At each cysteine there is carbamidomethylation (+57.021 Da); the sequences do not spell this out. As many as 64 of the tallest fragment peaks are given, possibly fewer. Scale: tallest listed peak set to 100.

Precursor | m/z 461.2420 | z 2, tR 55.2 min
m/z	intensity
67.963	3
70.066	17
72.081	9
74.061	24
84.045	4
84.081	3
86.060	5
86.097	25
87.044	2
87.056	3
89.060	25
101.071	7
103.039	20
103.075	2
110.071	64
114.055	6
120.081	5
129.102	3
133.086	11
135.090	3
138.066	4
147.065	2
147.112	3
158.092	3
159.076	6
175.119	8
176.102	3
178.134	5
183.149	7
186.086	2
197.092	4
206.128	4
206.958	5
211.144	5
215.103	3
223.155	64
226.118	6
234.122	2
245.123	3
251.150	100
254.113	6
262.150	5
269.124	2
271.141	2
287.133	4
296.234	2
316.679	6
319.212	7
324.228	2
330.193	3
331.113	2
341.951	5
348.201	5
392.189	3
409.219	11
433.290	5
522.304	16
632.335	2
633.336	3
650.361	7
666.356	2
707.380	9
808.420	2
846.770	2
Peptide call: [Acetyl]-ATGQLFSR (confident)
Modified residues: acetylation on the N-terminus
Theoretical neutral mass: 920.4716 Da
Error: -2.3 ppm
Backbone bonds with an ion: 7 of 7
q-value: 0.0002
Neutral mass: 920.469 Da
Residues the ladder does not order: none
Interpreted peaks: imm. L/I 86.097, imm. T 74.061, y4 522.304, y3 409.219, y6 707.380, y1 175.119, imm. Q 101.071, y5 650.361, b3-H2O 254.113, b1 114.055, y5-H2O++ 316.679, imm. F 120.081, a1 86.060, y2 262.150, internal-TGQ 287.133, imm. Q-NH3 84.045, b2-H2O 197.092, b2 215.103, y5-NH3 633.336, y2-NH3 245.123, y3-NH3 392.189, y1-NH3 158.092, internal-TGQ-H2O 269.124, y7 808.420

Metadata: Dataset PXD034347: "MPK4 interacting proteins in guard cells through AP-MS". The origin of the sample is Arabidopsis thaliana. Sample details: treatment: bait: anti-FLAG immunoprecipitation; extract: anti-FLAG immunoprecipitate. enzyme=trypsin. Peptides were fragmented with HCD and the spectra were recorded on Q Exactive.